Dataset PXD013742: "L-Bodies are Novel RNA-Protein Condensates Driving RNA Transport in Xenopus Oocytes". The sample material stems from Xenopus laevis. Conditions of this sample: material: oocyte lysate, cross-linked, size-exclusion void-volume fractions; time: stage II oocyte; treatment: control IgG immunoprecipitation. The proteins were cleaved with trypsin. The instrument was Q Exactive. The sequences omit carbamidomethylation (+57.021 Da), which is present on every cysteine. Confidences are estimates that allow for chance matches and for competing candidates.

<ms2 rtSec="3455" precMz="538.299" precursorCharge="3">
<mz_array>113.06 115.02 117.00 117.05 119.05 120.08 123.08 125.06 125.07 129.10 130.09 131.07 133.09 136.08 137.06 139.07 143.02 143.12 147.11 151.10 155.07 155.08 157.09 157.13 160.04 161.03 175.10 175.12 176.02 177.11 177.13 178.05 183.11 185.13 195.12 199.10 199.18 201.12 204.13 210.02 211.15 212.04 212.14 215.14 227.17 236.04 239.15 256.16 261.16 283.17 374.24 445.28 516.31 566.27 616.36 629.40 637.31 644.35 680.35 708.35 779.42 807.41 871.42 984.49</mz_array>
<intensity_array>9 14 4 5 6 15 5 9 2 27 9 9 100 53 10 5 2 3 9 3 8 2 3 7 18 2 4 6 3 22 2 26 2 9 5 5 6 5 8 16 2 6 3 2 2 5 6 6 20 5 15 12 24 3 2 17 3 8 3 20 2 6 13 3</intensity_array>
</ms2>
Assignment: M(ox)RYVAAYLLAALGGK (confidence 99%)
PTMs: oxidation on M1 | Formula: C74H121N19O19S | Theoretical neutral mass: 1611.8807 Da | Bonds covered: 11 of 14 | Taxon: Xenopus laevis | Observed mass: 1611.875 Da
Peak identities: 147.11 y1+, 204.13 y2+, 261.16 y3+, 374.24 y4+, 445.28 y5+, 516.31 y6+, 629.40 y7+, 566.27 b4+, 637.31 b5+, 708.35 b6+, 871.42 b7+, 984.49 b8+, 129.10 y1-H2O+, 130.09 y1-NH3+, 644.35 b6-CH4SO+, 807.41 b7-CH4SO+, 680.35 a6+, 256.16 internal LAA, 136.08 imm. Y